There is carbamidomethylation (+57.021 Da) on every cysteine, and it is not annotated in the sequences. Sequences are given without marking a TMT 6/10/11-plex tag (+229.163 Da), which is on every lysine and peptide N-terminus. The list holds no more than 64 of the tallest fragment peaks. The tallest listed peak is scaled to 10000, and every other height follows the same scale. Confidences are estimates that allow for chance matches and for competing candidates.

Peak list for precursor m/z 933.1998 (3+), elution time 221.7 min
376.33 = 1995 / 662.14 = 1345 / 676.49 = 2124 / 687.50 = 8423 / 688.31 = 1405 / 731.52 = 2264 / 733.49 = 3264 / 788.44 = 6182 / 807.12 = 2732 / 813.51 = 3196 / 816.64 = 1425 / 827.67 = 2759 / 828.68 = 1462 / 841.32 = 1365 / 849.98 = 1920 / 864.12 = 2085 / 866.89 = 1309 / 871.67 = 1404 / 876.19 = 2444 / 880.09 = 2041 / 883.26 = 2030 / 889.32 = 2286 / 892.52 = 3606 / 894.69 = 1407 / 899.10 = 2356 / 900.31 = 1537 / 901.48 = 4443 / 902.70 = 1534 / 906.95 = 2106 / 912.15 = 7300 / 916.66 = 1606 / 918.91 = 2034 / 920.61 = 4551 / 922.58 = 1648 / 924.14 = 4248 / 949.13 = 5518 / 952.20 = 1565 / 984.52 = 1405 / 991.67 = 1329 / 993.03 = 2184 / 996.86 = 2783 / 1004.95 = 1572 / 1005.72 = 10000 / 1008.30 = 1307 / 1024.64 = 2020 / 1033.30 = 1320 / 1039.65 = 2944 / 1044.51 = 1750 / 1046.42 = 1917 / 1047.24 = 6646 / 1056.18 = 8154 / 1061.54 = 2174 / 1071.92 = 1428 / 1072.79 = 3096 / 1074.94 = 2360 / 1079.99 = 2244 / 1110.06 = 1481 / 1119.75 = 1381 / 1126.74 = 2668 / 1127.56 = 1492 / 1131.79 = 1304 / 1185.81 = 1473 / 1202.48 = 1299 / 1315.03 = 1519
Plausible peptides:
1. SIFVHPEPFSIENGLLTPTLK: 0.99
PTMs: only the fixed ones
Formula: C126[13C]8H211N27[15N]2O35
Calculated mass: 2796.5831 Da
Mass error: -2.0 ppm
Explained intensity: 47%
Backbone bonds with an ion: 9 of 20
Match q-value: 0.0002
Precursor neutral mass: 2796.578 Da
Order not fixed by the main ion series: S1-V4, P6-E7, P8-E12, G14-L15, P18-L20
Fragment annotation: 1005.72 b16^2, 687.50 y4, 1056.18 b17^2, 1047.24 b17-18^2, 788.44 y5, 949.13 b15^2, 901.48 y6, 892.52 b14^2 or b6-18, 733.49 b11-18^2, 813.51 b5, 1039.65 b7, 807.12 b12^2, 993.03 y16^2, 1061.54 y17^2, 676.49 b4, 864.12 b13^2, 880.09 y14^2, 376.33 y1, 1185.81 y9, 688.31 y4+i

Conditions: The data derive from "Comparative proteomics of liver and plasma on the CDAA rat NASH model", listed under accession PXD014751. Species of origin: Rattus norvegicus. Sample conditions: strain: Han Wistar (RjHan:WI); time: 12 weeks on diet; diet: CDAA and CSAA animals mixed in one TMT plex. Proteolysis: trypsin. Instrument: Orbitrap Fusion Lumos; fragmentation: CID. The fragment scans are low resolution (about ±0.5 m/z).